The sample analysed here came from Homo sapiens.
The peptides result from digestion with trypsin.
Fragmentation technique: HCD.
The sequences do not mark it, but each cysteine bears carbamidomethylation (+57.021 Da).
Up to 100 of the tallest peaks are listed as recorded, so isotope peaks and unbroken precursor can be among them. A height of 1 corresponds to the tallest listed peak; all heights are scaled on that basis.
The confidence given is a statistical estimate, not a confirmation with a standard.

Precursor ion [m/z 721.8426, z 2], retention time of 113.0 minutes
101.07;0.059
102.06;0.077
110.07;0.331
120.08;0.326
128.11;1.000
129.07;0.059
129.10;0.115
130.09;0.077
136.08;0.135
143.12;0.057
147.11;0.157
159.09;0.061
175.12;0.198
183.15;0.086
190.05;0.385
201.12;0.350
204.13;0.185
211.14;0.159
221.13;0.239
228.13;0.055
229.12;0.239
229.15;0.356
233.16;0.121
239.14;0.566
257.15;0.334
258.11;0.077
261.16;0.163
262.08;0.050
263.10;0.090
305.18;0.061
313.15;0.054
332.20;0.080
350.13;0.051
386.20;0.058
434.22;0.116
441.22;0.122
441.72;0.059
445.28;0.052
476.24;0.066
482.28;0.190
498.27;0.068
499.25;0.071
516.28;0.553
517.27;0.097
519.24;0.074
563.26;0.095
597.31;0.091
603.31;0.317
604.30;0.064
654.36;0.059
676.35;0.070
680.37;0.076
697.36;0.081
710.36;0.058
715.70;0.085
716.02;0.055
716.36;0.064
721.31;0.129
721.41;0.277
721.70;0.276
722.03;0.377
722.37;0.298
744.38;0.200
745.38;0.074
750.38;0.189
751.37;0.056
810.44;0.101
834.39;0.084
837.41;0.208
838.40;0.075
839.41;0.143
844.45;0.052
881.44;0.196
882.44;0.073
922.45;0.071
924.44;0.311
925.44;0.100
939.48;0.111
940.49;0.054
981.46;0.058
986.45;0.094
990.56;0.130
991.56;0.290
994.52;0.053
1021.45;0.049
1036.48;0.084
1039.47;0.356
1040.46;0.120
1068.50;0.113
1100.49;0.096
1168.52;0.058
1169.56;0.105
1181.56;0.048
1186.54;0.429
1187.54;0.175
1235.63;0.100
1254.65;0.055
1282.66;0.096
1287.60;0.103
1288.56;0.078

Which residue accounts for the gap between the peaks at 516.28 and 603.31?
It works out to 87.03, which fits serine (S) (residue mass 87.03).

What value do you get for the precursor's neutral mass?
Neutral mass: 1441.671 Da; formula: (m/z − 1.00728) × 2.

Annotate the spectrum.
147.11 -> y1+, 204.13 -> y2+, 305.18 -> y3+, 516.28 -> y5+, 603.31 -> y6+, 750.38 -> y7+, 837.41 -> y8+, 924.44 -> y9+, 1039.47 -> y10+, 1186.54 -> y11+, 257.15 -> b2+, 519.24 -> b4+, 129.10 -> y1-H2O+, 130.09 -> y1-NH3+, 498.27 -> y5-H2O+, 499.25 -> y5-NH3+, 1021.45 -> y10-H2O+, 1168.52 -> y11-H2O+, 239.14 -> b2-H2O+, 386.20 -> b3-H2O+, 128.11 -> a1+, 229.15 -> a2+, 263.10 -> int(FD), 313.15 -> int(PNT), 350.13 -> int(FDS), 120.08 -> F immonium, 517.27 -> y5+ iso1, 925.44 -> y9+ iso1, 1187.54 -> y11+ iso1

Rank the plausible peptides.
(+42.01)-LTFDSSFSPNTGK
Reliability: 99%
Lower-ranked matches: nothing close

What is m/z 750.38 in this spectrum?
At m/z 750.38: y7+, corresponding to the last 7 residues (FSPNTGK), charge 1+.

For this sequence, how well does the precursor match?
The error is -1.3 ppm, given a calculated m/z of 721.8435.

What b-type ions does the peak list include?
b2 and b4.